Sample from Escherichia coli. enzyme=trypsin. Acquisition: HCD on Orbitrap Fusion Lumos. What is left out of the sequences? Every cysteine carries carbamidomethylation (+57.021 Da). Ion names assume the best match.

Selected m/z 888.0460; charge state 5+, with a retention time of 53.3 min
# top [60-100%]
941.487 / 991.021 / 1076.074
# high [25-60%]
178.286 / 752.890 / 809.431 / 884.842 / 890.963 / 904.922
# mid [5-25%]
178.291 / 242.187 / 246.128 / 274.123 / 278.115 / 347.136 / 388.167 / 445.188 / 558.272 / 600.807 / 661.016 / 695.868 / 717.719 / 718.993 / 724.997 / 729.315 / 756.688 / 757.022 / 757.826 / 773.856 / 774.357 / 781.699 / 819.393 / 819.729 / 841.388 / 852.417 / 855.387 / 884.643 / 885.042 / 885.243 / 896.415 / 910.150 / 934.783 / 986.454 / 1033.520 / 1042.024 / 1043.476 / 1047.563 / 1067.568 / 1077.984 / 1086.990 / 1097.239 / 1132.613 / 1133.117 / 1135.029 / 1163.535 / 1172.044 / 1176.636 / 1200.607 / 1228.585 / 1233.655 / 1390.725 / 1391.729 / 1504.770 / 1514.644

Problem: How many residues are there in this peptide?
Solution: Its length is 40 residues.

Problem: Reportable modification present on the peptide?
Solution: Modifications to report: none.

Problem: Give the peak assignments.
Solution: 1033.520 y(10) | 1390.725 y(13) +PFI | 695.868 y(13)++ | 1504.770 y(14) +N | 752.890 y(14)++ | 809.431 y(15)++ +L | 890.963 y(16)++ +Y | 941.487 y(17)++ +T | 991.021 y(18)++ +V | 661.016 y(18)+++ | 1047.563 y(19)++ +I | 1076.074 y(20)++ +G | 717.719 y(20)+++ | 1132.613 y(21)++ +I | 274.123 b(2) +CI | 388.167 b(3) +N | 445.188 b(4) +G | 558.272 b(5) +I | 1200.607 b(11) | 600.807 b(11)++ | 773.856 b(14)++ +CEG | 855.387 b(15)++ +Y | 904.922 b(16)++ +V | 986.454 b(17)++ +Y | 1043.476 b(18)++ +N | 1086.990 b(19)++ +S | 1172.044 b(21)++ +IG | 1228.585 b(22)++ +I | 1067.568 y(20)-NH3++ | 896.415 b(16)-NH3++ | 1077.984 b(19)-H2O++ | 1135.029 b(20)-NH3++ | 1163.535 b(21)-NH3++ | 246.128 a(2) | 884.643 precursor-NH3^5 | 278.115 internal YN | 774.357 b(14)++ M+1 | 884.842 precursor-NH3^5 M+1 | 885.042 precursor-NH3^5 M+2 | 885.243 precursor-NH3^5 M+3 | 1133.117 y(21)++ M+1 | 1391.729 y(13) M+1

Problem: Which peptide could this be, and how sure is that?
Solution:
1) CINGITANKEVCEGYVYNSIGIVTYLNPFIGHHNGDIVGK - very high, 99%

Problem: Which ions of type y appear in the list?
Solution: y10, y13, y14, y15, y16, y17, y18, y19, y20 and y21.

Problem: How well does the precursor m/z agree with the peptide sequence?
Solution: The m/z should be 888.0419 in theory, so the error is +4.7 ppm.